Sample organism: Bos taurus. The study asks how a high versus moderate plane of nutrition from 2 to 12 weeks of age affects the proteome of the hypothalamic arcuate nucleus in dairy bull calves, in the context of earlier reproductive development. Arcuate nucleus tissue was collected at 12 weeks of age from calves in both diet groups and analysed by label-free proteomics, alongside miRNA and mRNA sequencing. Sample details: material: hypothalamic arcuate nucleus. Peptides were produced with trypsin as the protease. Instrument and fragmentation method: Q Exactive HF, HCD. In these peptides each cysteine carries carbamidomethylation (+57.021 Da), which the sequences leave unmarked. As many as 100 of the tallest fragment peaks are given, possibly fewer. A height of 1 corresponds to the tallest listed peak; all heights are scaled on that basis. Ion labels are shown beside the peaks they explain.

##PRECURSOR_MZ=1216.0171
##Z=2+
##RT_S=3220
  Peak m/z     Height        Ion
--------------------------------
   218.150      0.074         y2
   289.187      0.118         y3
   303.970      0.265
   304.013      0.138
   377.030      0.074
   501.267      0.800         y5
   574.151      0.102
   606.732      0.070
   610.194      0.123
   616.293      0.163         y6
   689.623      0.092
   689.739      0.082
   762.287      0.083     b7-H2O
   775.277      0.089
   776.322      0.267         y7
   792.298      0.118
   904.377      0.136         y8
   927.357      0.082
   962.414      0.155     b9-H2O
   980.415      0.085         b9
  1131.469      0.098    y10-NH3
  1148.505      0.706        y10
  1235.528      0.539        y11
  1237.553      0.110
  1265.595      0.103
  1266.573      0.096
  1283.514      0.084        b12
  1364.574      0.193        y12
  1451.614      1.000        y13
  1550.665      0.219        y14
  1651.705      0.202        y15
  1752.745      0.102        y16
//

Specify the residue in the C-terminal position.
Lysine (K)

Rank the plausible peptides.
GISCM(ox)NTTVSESPFQCDPDAAK
Conf.: almost certain
Alternatives: none found

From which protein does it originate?
Inorganic pyrophosphatase (PPA1, P37980), residues 239 to 260.

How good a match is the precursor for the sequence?
Theoretical m/z = 1216.0142, thus error = +2.4 ppm.

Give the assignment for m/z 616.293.
The peak at m/z 616.293 comes from y6, that is, the last 6 residues (DPDAAK), charge 1+.

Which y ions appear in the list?
y2, y3, y5, y6, y7, y8, y10, y11, y12, y13, y14, y15 and y16.